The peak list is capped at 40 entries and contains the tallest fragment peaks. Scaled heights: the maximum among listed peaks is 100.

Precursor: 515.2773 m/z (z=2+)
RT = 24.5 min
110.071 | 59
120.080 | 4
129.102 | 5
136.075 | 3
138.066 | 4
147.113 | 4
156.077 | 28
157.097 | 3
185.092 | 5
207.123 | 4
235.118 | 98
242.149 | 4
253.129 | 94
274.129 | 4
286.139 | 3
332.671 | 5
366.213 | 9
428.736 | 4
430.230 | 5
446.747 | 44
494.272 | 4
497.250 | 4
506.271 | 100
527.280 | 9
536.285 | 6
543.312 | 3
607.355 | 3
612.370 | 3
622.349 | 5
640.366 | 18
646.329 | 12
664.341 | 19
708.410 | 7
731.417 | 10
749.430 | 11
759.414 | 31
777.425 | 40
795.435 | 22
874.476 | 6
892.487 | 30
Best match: HPSTLQLPH
Match confidence: high
Runners-up: nothing close
Modified residues: none; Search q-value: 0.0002; Observed mass: 1028.540 Da
Fragment assignments:
156.077: y1
253.129: y2
366.213: y3
494.272: y4
607.355: y5
795.435: y7
892.487: y8
446.747: y8²⁺
235.118: b2
536.285: b5
664.341: b6
332.671: b6²⁺
777.425: b7
874.476: b8
138.066: y1-H2O
646.329: b6-H2O
759.414: b7-H2O
428.736: b8-H2O²⁺
207.123: a2
749.430: a7
506.271: prec-H2O²⁺
157.097: internal-PS-CO
185.092: internal-PS
242.149: internal-LQ
286.139: internal-PST
430.230: internal-STLQ
527.280: internal-PSTLQ
640.366: internal-PSTLQL
110.071: imm H

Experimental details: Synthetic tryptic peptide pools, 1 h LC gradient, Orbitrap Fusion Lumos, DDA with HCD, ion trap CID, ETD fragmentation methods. Conditions of this sample: run type: standard; material: synthetic tryptic peptide pool. The spectra were recorded with HCD fragmentation. These are synthetic peptides, not a digest.